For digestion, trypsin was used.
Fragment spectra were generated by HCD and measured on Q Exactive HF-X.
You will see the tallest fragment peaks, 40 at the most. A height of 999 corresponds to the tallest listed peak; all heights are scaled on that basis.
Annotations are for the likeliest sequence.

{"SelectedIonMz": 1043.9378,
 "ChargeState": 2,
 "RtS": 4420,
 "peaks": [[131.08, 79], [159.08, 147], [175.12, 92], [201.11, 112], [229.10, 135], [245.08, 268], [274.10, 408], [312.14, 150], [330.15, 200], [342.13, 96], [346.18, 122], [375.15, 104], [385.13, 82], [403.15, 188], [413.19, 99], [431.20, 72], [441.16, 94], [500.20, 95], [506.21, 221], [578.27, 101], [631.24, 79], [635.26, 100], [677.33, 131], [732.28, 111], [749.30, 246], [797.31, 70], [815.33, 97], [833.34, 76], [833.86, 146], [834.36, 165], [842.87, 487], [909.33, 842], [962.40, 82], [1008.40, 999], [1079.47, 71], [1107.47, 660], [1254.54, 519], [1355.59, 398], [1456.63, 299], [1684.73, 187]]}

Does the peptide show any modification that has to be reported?
Yes. On the peptide: carbamidomethylation on C12 and carbamidomethylation on C15.

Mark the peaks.
131.08 a(2)
159.08 b(2)
175.12 y(1)
201.11 int(PM-CO)
229.10 int(PM)
245.08 int(DE)
274.10 b(3)
312.14 int(PMT-H2O)
330.15 int(PMT)
342.13 int(DEP)
346.18 y(3)
375.15 a(4)
385.13 b(4)-H2O
403.15 b(4)
431.20 int(PMTT)
500.20 b(5)
506.21 y(4)
578.27 int(PMTTF)
631.24 b(6)
635.26 y(5)
677.33 int(PMTTFV)
732.28 b(7)
749.30 y(6)
815.33 b(8)-H2O
833.34 b(8)
833.86 y(14)-H2O²⁺
834.36 y(14)-NH3²⁺
842.87 y(14)²⁺
909.33 y(7)
962.40 b(9)-H2O
1008.40 y(8)
1079.47 b(10)
1107.47 y(9)
1254.54 y(10)
1355.59 y(11)
1456.63 y(12)
1684.73 y(14)

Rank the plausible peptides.
* SADEPMTTFVVC(cam)NEC(cam)GNR (firm, 99%)

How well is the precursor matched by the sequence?
Calc. m/z 1043.9350, error +2.7 ppm.